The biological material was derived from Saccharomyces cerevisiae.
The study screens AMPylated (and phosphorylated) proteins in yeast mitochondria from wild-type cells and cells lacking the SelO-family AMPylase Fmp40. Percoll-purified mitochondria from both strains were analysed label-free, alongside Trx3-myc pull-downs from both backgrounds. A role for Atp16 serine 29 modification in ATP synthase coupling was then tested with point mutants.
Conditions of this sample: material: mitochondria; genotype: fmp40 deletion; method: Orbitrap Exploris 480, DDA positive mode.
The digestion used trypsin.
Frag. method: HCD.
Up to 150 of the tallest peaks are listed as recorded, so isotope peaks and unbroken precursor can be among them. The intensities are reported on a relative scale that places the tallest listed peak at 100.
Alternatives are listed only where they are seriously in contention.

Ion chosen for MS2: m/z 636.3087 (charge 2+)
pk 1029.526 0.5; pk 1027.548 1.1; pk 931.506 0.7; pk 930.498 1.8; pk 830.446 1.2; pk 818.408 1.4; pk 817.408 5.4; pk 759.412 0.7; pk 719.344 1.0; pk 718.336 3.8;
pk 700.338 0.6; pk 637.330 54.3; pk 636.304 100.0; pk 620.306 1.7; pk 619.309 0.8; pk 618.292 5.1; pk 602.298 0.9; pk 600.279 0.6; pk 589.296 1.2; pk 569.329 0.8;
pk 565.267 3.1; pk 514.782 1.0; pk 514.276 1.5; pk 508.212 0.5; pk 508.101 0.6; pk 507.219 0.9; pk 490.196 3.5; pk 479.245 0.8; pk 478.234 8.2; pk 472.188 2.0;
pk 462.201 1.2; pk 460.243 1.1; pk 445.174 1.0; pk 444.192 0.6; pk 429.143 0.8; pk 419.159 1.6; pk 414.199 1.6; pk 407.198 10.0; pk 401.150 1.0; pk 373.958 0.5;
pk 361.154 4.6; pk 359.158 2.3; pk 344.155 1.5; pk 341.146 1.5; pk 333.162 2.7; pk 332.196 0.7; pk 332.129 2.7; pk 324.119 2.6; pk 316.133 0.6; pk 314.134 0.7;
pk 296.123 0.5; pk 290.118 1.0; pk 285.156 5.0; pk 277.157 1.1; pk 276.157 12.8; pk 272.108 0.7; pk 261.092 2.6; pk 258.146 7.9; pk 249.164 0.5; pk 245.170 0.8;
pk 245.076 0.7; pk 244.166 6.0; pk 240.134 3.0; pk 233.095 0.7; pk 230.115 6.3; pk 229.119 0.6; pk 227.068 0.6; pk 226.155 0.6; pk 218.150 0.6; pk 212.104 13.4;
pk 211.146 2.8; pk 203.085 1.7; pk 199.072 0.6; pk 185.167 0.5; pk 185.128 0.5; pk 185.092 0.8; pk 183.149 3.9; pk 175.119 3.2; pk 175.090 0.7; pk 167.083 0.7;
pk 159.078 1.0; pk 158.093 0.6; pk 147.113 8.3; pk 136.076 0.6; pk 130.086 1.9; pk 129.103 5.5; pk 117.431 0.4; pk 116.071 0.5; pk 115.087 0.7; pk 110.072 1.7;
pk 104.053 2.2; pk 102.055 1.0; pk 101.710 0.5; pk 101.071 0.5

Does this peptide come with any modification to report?
None.

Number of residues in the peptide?
Length: 11 residues.

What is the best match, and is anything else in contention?
EDPLVEEQNAK
Confidence: 90%

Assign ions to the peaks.
y(1) 147.113
y(1)-H2O 129.103
y(7) 817.408
y(6) 718.336
b(3)-H2O 324.119
y(1)-NH3 130.086
y(8) 930.498
y(9)²⁺ 514.276
y(7) 13C 818.408
y(5) 589.296
y(9) 1027.548
y(4) 460.243
a(1) 102.055
y(6) 13C 719.344
y(9)²⁺ 13C 514.782
a(3) 314.134
y(3) 332.196
b(2) 245.076
y(8) 13C 931.506
y(6)-H2O 700.338
y(2) 218.150
b(2)-H2O 227.068
immonium Q 101.071

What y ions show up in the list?
y1, y2, y3, y4, y5, y6, y7, y8 and y9.